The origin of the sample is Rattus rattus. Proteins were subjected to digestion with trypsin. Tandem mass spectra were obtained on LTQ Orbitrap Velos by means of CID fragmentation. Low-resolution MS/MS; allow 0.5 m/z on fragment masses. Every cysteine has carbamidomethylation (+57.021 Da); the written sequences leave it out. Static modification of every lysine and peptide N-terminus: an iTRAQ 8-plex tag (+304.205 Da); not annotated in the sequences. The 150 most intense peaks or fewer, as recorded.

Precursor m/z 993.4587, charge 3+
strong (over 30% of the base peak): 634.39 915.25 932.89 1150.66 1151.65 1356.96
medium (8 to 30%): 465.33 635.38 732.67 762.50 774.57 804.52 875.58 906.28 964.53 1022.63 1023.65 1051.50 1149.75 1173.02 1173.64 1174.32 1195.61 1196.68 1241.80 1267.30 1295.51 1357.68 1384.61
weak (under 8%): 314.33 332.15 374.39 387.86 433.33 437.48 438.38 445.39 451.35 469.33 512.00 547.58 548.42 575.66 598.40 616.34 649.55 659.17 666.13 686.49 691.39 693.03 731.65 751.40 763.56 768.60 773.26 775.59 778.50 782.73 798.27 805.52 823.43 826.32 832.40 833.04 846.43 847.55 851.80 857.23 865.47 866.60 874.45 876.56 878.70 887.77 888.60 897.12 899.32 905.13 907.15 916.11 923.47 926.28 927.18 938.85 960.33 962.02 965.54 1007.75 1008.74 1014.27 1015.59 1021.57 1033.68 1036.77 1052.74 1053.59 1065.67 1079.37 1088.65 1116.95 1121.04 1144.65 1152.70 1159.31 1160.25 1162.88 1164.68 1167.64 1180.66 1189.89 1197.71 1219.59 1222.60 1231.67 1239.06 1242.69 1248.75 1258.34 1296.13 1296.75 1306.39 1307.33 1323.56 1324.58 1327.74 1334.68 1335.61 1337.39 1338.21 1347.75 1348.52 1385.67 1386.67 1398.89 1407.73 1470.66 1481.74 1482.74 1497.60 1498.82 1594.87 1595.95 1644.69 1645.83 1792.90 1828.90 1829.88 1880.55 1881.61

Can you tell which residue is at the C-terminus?
Phenylalanine, symbol F.

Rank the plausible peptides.
CPEALFQPSFLGM(+15.99)ESCGIHETTF (prob. 99%)

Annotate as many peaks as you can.
- 634.39: y5
- 804.52: y7
- 964.53: y8
- 1051.50: y9
- 1180.66: y10
- 1384.61: y12
- 693.03: y12²⁺
- 1828.90: y16
- 915.25: y16²⁺
- 1144.65: y20²⁺
- 465.33: b1
- 691.39: b3
- 762.50: b4
- 875.58: b5
- 1022.63: b6
- 1150.66: b7
- 1334.68: b9
- 1481.74: b10
- 1594.87: b11
- 1173.02: b18²⁺
- 1241.80: b19²⁺
- 1356.96: b21²⁺
- 616.34: y5-H2O
- 906.28: y16-H2O²⁺
- 635.38: y5 iso1
- 763.56: b4 iso1
- 805.52: y7 iso1
- 876.56: b5 iso1
- 965.54: y8 iso1
- 1023.65: b6 iso1
- 1151.65: b7 iso1
- 1335.61: b9 iso1
- 1385.67: y12 iso1
- 1482.74: b10 iso1
- 1595.95: b11 iso1
- 1829.88: y16 iso1

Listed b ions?
b1, b3, b4, b5, b6, b7, b9, b10, b11, b18, b19 and b21.